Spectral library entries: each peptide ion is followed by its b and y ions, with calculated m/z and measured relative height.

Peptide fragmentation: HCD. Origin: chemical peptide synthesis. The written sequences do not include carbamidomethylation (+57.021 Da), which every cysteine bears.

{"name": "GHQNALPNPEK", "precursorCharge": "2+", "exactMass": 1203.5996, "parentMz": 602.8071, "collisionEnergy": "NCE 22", "Mz": [147.113,195.088,323.146,373.208,437.189,487.251,505.767,508.226,529.754,574.296,584.304,621.310,697.388,768.425,832.406,882.468,1010.527,1058.501], "intensity": [4.88,100.00,36.60,34.16,12.19,2.44,4.88,21.95,2.44,12.19,80.47,78.03,29.27,17.08,29.27,56.10,95.12,12.19], "annotation": ["y1","b2","b3","y3","b4","y4","y9++","b5","b10++","y10++","y5","b6","y6","y7","b8","y8","y9","b10"]}

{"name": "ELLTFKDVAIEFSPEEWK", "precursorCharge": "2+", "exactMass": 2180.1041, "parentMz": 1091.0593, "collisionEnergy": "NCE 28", "Mz": [147.113,243.134,333.192,356.218,457.266,462.235,688.330,775.362,847.456,862.930,913.454,922.430,946.524,1017.562,1051.473,1164.557,1235.594,1334.663,1449.690,1493.789,1577.785,1724.853], "intensity": [15.00,38.99,50.98,22.00,18.99,17.00,100.00,43.99,35.01,20.00,20.00,37.01,35.01,37.01,56.01,50.98,54.98,31.01,75.98,25.00,49.00,24.00], "annotation": ["y1","b2","y2","b3","b4","y3","y5","y6","b7","y14++","y15++","y7","b8","b9","y8","y9","y10","y11","y12","b13","y13","y14"]}

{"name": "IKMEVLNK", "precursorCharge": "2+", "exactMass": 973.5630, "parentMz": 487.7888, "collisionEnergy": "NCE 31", "Mz": [147.113,242.186,261.156,373.227,374.240,431.247,473.308,502.269,601.338,602.351,714.422,733.391,828.465,861.486], "intensity": [8.00,14.00,24.00,5.00,16.00,41.99,14.00,1.00,6.00,18.99,3.00,100.00,1.00,21.00], "annotation": ["y1","b2","y2","b3","y3","y7++","y4","b4","b5","y5","b6","y6","b7","y7"]}

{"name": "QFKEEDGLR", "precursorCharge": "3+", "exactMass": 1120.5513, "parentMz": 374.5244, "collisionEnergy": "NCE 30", "Mz": [144.605,173.116,175.119,288.203,345.224,423.719,460.251,497.254,589.294,718.337,846.432], "intensity": [1.00,1.00,52.98,15.00,100.00,8.00,38.99,6.00,20.00,29.00,1.00], "annotation": ["y2++","y3++","y1","y2","y3","y7++","y4","y8++","y5","y6","y7"]}

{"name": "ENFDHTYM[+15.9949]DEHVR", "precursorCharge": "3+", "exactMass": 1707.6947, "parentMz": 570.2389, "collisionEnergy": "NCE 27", "Mz": [175.119,206.127,244.093,270.648,274.187,328.162,401.679,411.246,483.211,533.735,540.289,602.264,643.247,655.316,659.778,733.312,744.295,790.333,802.351,965.415,1066.462,1169.420], "intensity": [16.00,17.00,21.00,32.01,17.00,6.00,18.99,41.99,22.00,26.00,20.00,52.00,3.00,49.00,58.01,100.00,3.00,35.01,15.00,9.00,8.00,7.00], "annotation": ["y1","y3++","b2","y4++","y2","y5++","y6++","y3","y7++","y8++","y4","y9++","b5","y5","y10++","y11++","b6","y12++","y6","y7","y8","b9"]}

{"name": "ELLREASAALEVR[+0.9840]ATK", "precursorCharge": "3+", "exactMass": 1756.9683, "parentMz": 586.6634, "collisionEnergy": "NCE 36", "Mz": [147.113,243.134,248.160,288.179,319.198,356.703,400.219,409.243,435.738,471.256,476.283,512.319,559.314,575.351,641.362,704.394,712.399,758.428,799.431,806.439,817.478,870.468,888.515,941.505,959.552,1054.589,1183.632], "intensity": [18.99,31.01,27.00,1.00,75.98,1.00,6.00,3.00,6.00,6.00,20.00,5.00,5.00,48.00,7.00,62.99,10.00,5.00,32.01,1.00,29.00,64.99,12.00,100.00,2.00,11.00,9.00], "annotation": ["y1","b2","y2","y5++","y3","b6++","b7++","y7++","b8++","b9++","y4","b4","y11++","y5","b5","y6","b6","y14++","b7","b15++","y7","b8","y8","b9","y9","b10","b11"]}

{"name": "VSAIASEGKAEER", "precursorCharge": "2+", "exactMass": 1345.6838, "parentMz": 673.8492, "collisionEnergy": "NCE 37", "Mz": [175.119,187.108,258.145,304.162,345.182,371.229,409.704,433.204,453.220,488.738,504.241,545.280,580.799,624.315,632.336,689.358,818.400,905.432,976.469,1089.553,1160.591,1247.623], "intensity": [16.00,11.00,27.00,23.00,3.00,4.00,1.00,5.00,11.00,17.00,12.00,9.00,5.00,10.00,5.00,39.99,18.99,66.02,100.00,17.00,10.00,5.00], "annotation": ["y1","b2","b3","y2","y6++","b4","y7++","y3","y8++","y9++","y4","y10++","y11++","y12++","y5","y6","y7","y8","y9","y10","y11","y12"]}

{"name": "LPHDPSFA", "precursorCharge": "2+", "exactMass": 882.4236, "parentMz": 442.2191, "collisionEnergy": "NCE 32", "Mz": [211.144,232.119,237.123,324.155,348.203,397.695,421.208,463.230,536.235,560.283,647.315,673.294,770.347,794.383], "intensity": [12.00,5.00,85.01,11.00,34.01,2.00,9.00,100.00,4.00,15.00,98.00,3.00,11.00,18.01], "annotation": ["b2","b4++","y2","y3","b3","b7++","y4","b4","y5","b5","b6","y6","y7","b7"]}

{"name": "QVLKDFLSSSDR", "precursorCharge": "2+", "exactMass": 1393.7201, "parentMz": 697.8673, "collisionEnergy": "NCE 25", "Mz": [175.119,228.134,341.218,527.762,551.242,584.304,633.838,664.326,811.394,926.421,1054.516,1167.600,1220.616], "intensity": [22.22,44.43,22.22,22.22,33.33,55.57,11.11,22.22,55.57,100.00,55.57,66.65,11.11], "annotation": ["y1","b2","b3","y9++","y5","y10++","y11++","y6","y7","y8","y9","y10","b11"]}

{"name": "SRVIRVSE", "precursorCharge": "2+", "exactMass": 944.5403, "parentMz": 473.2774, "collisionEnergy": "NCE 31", "Mz": [148.060,235.092,244.140,306.701,343.209,356.235,399.751,429.761,456.293,490.262,603.346,702.414], "intensity": [23.54,47.07,14.71,41.19,8.83,2.94,32.35,5.88,20.59,20.59,44.12,100.00], "annotation": ["y1","y2","b2","b5++","b3","b6++","b7++","y7++","b4","y4","y5","y6"]}

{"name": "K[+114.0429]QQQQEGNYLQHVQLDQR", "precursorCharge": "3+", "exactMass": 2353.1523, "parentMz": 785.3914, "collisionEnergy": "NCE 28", "Mz": [175.119,303.178,371.204,418.204,448.241,499.262,512.270,528.247,531.289,568.812,609.779,627.321,650.344,659.347,666.321,707.365,730.350,735.876,755.379,758.416,798.879,800.397,848.414,864.427,884.422,895.474,912.443,928.456,941.444,968.985,992.485,1023.533,1026.498,1055.486,1056.515,1136.617,1218.550,1299.680,1331.634,1459.692,1470.745], "intensity": [5.00,100.00,28.00,8.00,17.00,18.99,4.00,3.00,11.00,5.00,10.00,9.00,5.00,34.01,2.00,4.00,2.00,22.00,9.00,31.01,9.00,20.00,9.00,18.01,7.00,37.99,4.00,18.01,3.00,2.00,46.00,23.00,35.01,6.00,11.00,9.00,4.00,3.00,4.00,4.00,3.00], "annotation": ["y1","y2","b2","y3","y7++","b3","y8++","b8++","y4","y9++","b9++","b4","y10++","y5","b10++","y11++","b11++","y12++","b5","y6","b12++","y13++","b13++","y14++","b6","y7","b14++","y15++","b7","b15++","y16++","y8","b16++","b8","y17++","y9","b9","y10","b10","b11","y12"]}

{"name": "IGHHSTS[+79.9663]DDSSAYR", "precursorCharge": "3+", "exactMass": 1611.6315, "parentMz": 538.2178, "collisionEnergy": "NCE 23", "Mz": [171.113,175.119,292.145,308.172,317.159,338.182,400.658,445.231,458.171,496.251,515.685,559.201,583.283,584.711,602.717,633.310,653.241,698.310,721.770,750.281,813.337], "intensity": [7.00,9.00,6.00,4.00,18.01,16.00,11.00,13.00,28.00,77.00,100.00,47.00,68.99,20.00,7.00,6.00,13.00,25.00,21.00,47.00,22.00], "annotation": ["b2","y1","y5++","b3","b6++","y2","b7++","b4","b8++","y4","b9++","b10++","y5","y10++","b11++","b6","y11++","y6","y12++","y13++","y7"]}

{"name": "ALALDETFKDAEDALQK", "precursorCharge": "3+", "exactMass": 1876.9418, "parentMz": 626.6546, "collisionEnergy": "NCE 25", "Mz": [185.128,256.166,275.171,459.293,574.320,633.322,697.844,703.362,755.357,811.899,847.418,889.426,903.960], "intensity": [28.00,9.00,1.00,2.00,1.00,2.00,4.00,1.00,18.01,26.00,100.00,2.00,3.00], "annotation": ["b2","b3","y2","y4","y5","y11++","y12++","y6","y13++","y14++","y15++","y8","y16++"]}

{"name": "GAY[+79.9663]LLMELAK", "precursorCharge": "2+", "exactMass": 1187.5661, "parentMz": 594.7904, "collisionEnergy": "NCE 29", "Mz": [129.066,147.113,218.150,331.234,372.096,460.277,485.180,591.317,598.264,704.401,817.485,858.347,1060.515], "intensity": [17.00,38.99,34.01,14.00,100.00,35.01,39.99,68.02,10.00,68.99,48.00,11.00,62.01], "annotation": ["b2","y1","y2","y3","b3","y4","b4","y5","b5","y6","y7","b7","y8"]}